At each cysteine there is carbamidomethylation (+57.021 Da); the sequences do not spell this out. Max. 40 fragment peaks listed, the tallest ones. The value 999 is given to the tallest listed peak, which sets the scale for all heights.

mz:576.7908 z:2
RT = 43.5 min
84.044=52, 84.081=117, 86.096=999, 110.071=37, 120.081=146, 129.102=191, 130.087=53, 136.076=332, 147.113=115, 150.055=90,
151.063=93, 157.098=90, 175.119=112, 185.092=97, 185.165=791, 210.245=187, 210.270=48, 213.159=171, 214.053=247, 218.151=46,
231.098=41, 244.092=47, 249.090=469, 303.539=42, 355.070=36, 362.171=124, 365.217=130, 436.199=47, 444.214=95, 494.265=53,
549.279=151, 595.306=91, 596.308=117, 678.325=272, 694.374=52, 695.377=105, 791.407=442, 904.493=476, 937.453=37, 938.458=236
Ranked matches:
  TM(ox)ILEICTR, probability 99%
PTMs: oxidation on M2
Elemental formula: C47H85N13O16S2
Monoisotopic mass: 1151.5679 Da
Backbone bonds with an ion: 6 of 8
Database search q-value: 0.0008
From protein: Complement C3 (C3, P01024)
Position in protein: 1383-1391
Species: Homo sapiens
Precursor neutral mass: 1151.567 Da
Fragment annotation:
mz,ion
175.119,y1
436.199,y3
549.279,y4
678.325,y5
791.407,y6
904.493,y7
249.090,b2
362.171,b3
185.092,b2-CH4SO
84.044,imm(E-H2O)
86.096,imm(L/I)

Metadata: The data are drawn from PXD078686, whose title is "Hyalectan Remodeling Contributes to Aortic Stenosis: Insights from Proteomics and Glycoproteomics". Sample source (organism): Homo sapiens. Conditions of this sample: material: aortic valve leaflet; extract: 4 M guanidine hydrochloride extract (core matrisome), deglycosylated. Digest: trypsin. Data were collected with HCD fragmentation on Q Exactive HF.